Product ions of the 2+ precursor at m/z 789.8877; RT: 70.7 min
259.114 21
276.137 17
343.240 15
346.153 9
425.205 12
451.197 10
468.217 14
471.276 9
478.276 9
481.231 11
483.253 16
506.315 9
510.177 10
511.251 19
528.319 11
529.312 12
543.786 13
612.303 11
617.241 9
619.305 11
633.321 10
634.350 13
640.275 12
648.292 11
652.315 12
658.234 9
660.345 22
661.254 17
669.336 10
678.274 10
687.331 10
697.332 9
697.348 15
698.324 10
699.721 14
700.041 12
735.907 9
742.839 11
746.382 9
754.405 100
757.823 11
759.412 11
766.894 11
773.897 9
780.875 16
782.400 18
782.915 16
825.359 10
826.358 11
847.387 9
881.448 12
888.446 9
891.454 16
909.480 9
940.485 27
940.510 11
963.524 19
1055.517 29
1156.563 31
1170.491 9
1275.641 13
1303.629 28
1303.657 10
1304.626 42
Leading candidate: FQFTDWPEQGVPK - 0.99
Formula: C75H103N17O21
Calculated mass: 1577.7514 Da
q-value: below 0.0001
Observed mass: 1577.761 Da
Stretches of unproven order: F1-Q2, P7-E8, Q9-G10, V11-K13
Identified fragments: b(2) (276.137), y(3) (343.240), internal PEQGV (511.251), y(5) (528.319), y(11)(2+) (652.315), y(7) (754.405), precursor-18(2+) (780.875), b(6) (825.359), y(8) (940.485), y(9) (1055.517), y(10) (1156.563), y(11) (1303.629), y(11) 13C (1304.626)

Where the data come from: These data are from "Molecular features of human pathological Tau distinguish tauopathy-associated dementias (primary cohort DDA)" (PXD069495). Sample organism: Homo sapiens. The sample: material: cerebral cortex; clinical group: chronic traumatic encephalopathy; extract: sarkosyl-insoluble fraction. Protein digestion was performed with trypsin. MS/MS acquired on timsTOF Pro.